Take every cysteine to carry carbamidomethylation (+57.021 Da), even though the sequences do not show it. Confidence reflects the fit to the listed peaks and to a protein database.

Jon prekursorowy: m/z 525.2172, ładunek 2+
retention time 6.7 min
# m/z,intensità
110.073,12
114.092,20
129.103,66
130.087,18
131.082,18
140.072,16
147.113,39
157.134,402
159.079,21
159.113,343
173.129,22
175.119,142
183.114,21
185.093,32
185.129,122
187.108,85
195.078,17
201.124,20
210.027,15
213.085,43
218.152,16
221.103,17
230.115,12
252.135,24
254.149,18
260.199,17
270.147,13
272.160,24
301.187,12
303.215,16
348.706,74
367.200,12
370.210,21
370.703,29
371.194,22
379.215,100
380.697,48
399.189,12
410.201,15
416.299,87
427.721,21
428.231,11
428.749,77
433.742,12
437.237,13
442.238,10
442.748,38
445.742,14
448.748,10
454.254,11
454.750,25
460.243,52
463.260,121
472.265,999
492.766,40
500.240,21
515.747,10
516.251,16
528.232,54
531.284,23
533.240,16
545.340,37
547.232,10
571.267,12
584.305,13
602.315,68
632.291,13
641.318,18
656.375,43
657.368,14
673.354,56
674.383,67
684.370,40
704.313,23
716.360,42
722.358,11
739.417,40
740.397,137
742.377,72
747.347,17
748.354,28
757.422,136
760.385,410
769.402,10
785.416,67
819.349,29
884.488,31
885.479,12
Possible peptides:
- ETDDEPSEK - fairly confident
Modified residues: none; Molecular formula: C41H64N10O22; Theoretical neutral mass: 1048.4197 Da; Mass error: +0.2 ppm; Explained intensity: 6%; Backbone bonds with an ion: 4 of 8; Protein's organism: Danio rerio; Observed mass: 1048.420 Da; Stretches of unproven order: E1-T2, D4-E5, P6-E8
Peak labels:
129.103,y1-18
130.087,y1-17
147.113,y1
213.085,b2-18
442.238,y4-18
460.243,y4
571.267,y5-18
704.313,y6
819.349,y7

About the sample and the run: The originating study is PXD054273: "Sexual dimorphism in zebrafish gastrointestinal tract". Sample from Danio rerio. Sample conditions: material: gastrointestinal tract. The protease here was trypsin. MS instrument: Q Exactive HF | fragmentation: HCD.